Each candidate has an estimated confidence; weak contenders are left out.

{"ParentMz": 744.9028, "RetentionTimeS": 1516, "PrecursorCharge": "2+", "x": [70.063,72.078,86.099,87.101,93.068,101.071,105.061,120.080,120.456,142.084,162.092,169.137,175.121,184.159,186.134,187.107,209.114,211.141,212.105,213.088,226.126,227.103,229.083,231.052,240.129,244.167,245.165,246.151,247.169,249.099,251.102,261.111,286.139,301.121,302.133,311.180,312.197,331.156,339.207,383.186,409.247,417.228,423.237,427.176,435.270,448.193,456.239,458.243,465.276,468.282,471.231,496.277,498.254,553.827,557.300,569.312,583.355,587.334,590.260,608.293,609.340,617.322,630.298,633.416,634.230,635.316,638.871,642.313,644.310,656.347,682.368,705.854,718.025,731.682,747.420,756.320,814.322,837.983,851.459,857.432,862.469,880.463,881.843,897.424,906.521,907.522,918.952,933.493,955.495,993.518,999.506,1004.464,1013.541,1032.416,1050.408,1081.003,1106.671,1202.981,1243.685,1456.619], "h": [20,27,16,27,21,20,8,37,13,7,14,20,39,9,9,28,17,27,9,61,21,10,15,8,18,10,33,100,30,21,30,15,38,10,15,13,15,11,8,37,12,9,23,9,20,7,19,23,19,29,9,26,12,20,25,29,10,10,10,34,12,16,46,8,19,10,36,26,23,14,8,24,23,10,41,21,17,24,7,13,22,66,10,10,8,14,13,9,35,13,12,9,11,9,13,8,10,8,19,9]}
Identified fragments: y1 at 175.121; y2 at 246.151; y4 at 458.243; y5 at 557.300; y8 at 880.463; y9 at 993.518; y10 at 1106.671; y10++ at 553.827; y12++ at 638.871; b2 at 213.088; b4 at 383.186; b5 at 496.277; b6 at 609.340; b8++ at 423.237; b12 at 1243.685; y8-H2O at 862.469; b10-H2O at 1013.541; a5 at 468.282; int DVA at 286.139; int ALIH at 435.270; imm. P at 70.063
Proposed sequence: PDVALIHVSVPDAR
ID confidence: 90%
Backbone bonds with an ion: 9 of 13; Species: Apis mellifera; Specificity: one end was not made by the enzyme

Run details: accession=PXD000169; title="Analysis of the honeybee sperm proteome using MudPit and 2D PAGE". The material is from Apis mellifera. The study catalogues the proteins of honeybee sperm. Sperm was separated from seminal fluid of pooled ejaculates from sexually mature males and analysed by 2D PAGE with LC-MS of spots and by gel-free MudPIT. Semen from mature males pooled, sperm pelleted by repeated centrifugation in Hayes solution; trypsin digestion; MudPIT: strong cation exchange then C18 reverse-phase HPLC on Agilent QTOF; 2D PAGE spots on C18 with Agilent ion trap. Conditions of this sample: material: sperm; time: adult male, 2-3 weeks after emergence; method: MudPIT, strong cation exchange then C18, Agilent QTOF. The peptides come from proteins digested with trypsin.